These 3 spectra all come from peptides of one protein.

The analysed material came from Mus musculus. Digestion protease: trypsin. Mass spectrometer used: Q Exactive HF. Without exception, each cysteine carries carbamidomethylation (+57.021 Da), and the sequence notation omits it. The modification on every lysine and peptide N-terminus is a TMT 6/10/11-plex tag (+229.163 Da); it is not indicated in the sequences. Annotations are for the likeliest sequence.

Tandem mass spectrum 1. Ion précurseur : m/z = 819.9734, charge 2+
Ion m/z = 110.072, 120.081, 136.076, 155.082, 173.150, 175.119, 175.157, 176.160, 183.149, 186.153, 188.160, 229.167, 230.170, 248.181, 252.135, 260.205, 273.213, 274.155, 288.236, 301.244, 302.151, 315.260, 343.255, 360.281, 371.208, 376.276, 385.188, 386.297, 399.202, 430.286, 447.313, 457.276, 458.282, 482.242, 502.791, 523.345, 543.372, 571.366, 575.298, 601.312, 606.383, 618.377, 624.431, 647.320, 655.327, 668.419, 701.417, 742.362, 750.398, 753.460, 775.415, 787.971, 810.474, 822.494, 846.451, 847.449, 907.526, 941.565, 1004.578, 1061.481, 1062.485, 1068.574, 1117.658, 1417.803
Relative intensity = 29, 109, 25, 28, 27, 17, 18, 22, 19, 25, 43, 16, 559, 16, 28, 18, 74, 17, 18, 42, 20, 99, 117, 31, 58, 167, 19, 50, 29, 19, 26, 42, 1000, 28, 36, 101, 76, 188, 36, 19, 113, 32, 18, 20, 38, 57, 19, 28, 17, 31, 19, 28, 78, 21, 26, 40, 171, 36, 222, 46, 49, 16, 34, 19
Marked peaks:
376.28: y1+
523.35: y2+
1068.57: y7+
343.26: b1+
458.28: b2+
571.37: b3+
668.42: b4+
822.49: b6+
606.38: y3-CH4SO+
810.47: y5-CH4SO+
907.53: y6-CH4SO+
1004.58: y7-CH4SO+
1117.66: y8-CH4SO+
315.26: a1+
430.29: a2+
543.37: a3+
787.97: prec-CH4SO++
155.08: internal-PG
252.14: internal-PPG
302.15: internal-PGF
399.20: internal-PPGF
120.08: Imm-F
230.17: cleaved tag
Plausible peptides:
* LDLPPGFM[Oxidation]FK [near certain]
Likely co-fragmented peptide: YFDSFGDLSSASAIM[Oxidation]GNAK, charge 3, m/z 819.08; its peaks: y2+ 447.31, y4+ 618.38, b3+ 655.33, b4+ 742.36, b7+ 1061.48

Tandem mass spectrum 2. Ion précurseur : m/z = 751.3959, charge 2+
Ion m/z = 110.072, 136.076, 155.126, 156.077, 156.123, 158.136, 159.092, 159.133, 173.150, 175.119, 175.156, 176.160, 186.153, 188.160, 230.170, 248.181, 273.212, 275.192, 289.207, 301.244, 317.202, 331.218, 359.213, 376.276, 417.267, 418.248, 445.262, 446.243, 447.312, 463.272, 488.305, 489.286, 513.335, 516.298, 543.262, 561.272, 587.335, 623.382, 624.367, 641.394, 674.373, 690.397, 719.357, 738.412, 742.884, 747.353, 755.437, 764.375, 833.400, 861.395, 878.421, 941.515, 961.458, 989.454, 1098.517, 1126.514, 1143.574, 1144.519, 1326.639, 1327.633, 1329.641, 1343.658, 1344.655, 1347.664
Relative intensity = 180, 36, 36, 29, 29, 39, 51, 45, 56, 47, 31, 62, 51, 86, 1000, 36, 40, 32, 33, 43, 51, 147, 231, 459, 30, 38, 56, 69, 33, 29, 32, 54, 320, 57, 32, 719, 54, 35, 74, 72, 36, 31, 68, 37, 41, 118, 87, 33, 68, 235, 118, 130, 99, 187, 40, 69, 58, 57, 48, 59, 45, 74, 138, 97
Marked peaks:
376.28: y1+
513.34: y2+
641.39: y3+
755.44: y4+
941.52: y5+
1143.57: y7+
359.21: b1+
446.24: b2+
561.27: b3+
747.35: b4+
861.40: b5+
989.45: b6+
1126.51: b7+
623.38: y3-H2O+
624.37: y3-NH3+
738.41: y4-NH3+
543.26: b3-H2O+
331.22: a1+
418.25: a2+
719.36: a4+
833.40: a5+
961.46: a6+
1098.52: a7+
742.88: prec-NH3++
110.07: Imm-H
159.09: Imm-W
230.17: cleaved tag
Plausible peptides:
* ESDWNQHK [near certain]

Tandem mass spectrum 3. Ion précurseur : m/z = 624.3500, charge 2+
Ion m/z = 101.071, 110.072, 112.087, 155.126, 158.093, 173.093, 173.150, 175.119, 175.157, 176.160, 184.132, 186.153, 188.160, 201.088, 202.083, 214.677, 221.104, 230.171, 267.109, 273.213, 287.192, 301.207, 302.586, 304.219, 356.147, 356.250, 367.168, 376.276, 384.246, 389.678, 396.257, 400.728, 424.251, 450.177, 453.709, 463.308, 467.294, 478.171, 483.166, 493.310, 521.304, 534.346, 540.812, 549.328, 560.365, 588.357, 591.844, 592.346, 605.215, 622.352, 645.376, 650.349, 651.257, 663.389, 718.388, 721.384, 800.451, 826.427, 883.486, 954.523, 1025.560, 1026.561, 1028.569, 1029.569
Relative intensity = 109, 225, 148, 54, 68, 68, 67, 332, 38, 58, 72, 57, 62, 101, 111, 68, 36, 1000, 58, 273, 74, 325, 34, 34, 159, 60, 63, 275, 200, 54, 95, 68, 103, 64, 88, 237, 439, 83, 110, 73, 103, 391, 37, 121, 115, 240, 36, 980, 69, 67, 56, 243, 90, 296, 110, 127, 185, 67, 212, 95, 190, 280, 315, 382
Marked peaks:
376.28: y1+
463.31: y2+
534.35: y3+
663.39: y4+
800.45: y5+
400.73: y5++
301.21: b1+
645.38: y4-H2O+
883.49: y6-CH4SO+
384.25: b2-CH4SO+
521.30: b3-CH4SO+
650.35: b4-CH4SO+
721.38: b5-CH4SO+
273.21: a1+
592.35: prec-CH4SO++
110.07: Imm-H
230.17: cleaved tag
Plausible peptides:
* AM[Oxidation]HEASK [near certain]

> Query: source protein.
Myc box-dependent-interacting protein 1 (Bin1, O08539).

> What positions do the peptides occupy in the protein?
AMHEASK (74-80), LDLPPGFMFK (510-519), ESDWNQHK (563-570).

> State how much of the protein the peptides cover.
25 of its 588 residues (4%).